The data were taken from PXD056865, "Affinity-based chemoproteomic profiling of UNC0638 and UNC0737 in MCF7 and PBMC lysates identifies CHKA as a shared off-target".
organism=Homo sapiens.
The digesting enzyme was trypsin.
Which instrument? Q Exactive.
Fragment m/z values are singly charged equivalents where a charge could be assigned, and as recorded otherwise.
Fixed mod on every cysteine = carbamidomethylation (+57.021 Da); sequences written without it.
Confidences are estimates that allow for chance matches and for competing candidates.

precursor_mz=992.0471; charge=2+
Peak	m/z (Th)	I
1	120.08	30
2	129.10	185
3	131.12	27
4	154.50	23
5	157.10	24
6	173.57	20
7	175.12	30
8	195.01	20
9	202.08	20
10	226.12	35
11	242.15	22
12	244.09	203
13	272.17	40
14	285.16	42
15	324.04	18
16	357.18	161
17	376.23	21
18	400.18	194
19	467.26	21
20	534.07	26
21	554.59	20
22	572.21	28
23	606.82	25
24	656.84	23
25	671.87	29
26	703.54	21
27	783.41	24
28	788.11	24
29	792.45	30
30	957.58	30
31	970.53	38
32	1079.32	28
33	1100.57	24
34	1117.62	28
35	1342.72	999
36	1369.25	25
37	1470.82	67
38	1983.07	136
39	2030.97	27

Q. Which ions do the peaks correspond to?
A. y1 +R 175.12, y2 +P 272.17, y8 957.58, y9 +C 1117.62, y11 +PQ 1342.72, y11++ 671.87, y12 +K 1470.82, y13++ +L 792.45, b1 +[Carbamyl]-I 157.10, b2 +Q 285.16, b3 +D 400.18, a1 129.10, precursor 1983.07, int(PQ) 226.12, int(QD) 244.09, int(QDL) 357.18, imm. F 120.08

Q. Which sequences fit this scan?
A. [Carbamyl]-IQDLKPQCVVFLNIPR
Reliability: 0.90
Not ruled out: none found

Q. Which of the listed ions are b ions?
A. b1, b2 and b3.

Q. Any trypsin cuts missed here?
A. Count: 0.